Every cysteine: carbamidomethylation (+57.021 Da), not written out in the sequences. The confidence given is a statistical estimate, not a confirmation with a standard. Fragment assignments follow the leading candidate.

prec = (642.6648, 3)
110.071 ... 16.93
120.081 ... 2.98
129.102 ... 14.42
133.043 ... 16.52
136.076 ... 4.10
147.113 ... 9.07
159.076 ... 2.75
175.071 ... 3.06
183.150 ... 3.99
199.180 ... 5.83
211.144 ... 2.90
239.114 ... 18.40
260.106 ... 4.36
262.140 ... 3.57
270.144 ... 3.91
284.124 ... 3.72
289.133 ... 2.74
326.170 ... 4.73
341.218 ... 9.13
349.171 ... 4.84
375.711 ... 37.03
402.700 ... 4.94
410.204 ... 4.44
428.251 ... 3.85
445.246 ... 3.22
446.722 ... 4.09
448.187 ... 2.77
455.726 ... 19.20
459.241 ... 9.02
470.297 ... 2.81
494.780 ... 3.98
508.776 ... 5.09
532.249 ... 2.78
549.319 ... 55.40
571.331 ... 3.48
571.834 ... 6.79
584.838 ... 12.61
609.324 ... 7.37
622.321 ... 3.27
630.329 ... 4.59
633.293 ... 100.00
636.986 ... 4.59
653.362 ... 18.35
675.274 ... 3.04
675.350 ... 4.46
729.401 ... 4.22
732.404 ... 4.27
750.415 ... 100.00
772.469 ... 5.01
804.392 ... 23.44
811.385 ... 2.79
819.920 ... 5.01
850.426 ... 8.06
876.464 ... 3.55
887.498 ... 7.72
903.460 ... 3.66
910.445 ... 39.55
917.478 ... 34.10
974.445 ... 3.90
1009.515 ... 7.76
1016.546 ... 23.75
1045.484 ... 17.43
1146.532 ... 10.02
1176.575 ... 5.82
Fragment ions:
147.113: y1
341.218: y3
428.251: y4
653.362: y6
750.415: y7
375.711: y7^2
910.445: y8
455.726: y8^2
1009.515: y9
819.920: y14^2
876.464: y15^2
175.071: b2
448.187: b4
675.350: b6
804.392: b7
402.700: b7^2
917.478: b8
459.241: b8^2
1016.546: b9
508.776: b9^2
1176.575: b10
129.102: y1-18
732.404: y7-18
446.722: y8-18^2
270.144: b3-18
636.986: p-17^3
260.106: int(VC)
289.133: int(CK)
410.204: int(PPQS)
470.297: int(KVEI)
133.043: immonium C(cam)
Possible peptides:
#1 SSLCKVEIVCPPQSPPK, probability 99%
Modified residues: only the fixed ones; Elemental formula: C83H140N22O26S2; Calculated monoisotopic mass: 1924.9751 Da; Explained intensity: 56%; Precursor neutral mass: 1924.973 Da; Residues the ladder does not order: K5-V6, P12-Q13

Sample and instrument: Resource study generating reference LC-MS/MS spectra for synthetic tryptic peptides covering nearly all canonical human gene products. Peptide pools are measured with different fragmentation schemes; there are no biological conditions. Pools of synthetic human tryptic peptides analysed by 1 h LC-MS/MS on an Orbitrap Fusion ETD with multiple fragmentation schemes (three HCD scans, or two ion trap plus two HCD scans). Conditions of this sample: run type: standard. Ion dissociation was performed by HCD. Source: synthetic peptides.